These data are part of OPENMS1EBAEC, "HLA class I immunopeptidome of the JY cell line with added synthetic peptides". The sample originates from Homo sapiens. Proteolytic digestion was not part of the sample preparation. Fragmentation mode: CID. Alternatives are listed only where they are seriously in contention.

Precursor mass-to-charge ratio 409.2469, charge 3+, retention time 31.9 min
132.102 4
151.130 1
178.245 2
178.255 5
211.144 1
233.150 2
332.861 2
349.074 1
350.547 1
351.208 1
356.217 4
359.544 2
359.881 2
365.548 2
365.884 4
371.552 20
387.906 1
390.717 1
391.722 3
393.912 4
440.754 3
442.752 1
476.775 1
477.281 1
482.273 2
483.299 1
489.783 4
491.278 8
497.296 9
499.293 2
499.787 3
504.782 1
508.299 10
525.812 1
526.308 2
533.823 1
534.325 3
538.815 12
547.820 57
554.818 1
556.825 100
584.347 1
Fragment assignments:
- 132.102: y1 +L
- 233.150: y2 +T
- 508.299: y8^2
- 556.825: y9^2 +P
- 371.552: y9^3
- 211.144: b2 +IP
- 440.754: b7^2
- 497.296: b8^2 +I
- 547.820: b9^2 +T
- 499.293: y8-18^2
- 499.787: y8-17^2
- 538.815: b9-18^2
- 482.273: PQKQ internal
Suggested sequence: IPQKQREITL [99%]
Modifications: none | Chemical formula: C54H96N16O16 | Theoretical neutral mass: 1224.7190 Da | Precursor error: -0.1 ppm | Intensity explained: 78% | Source protein: Nucleolar RNA helicase 2 (DDX21, Q9NR30) | Protein positions: 471-480 | Species: Homo sapiens | Precursor neutral mass: 1224.719 Da | Order not shown by the fragments: Q3-E7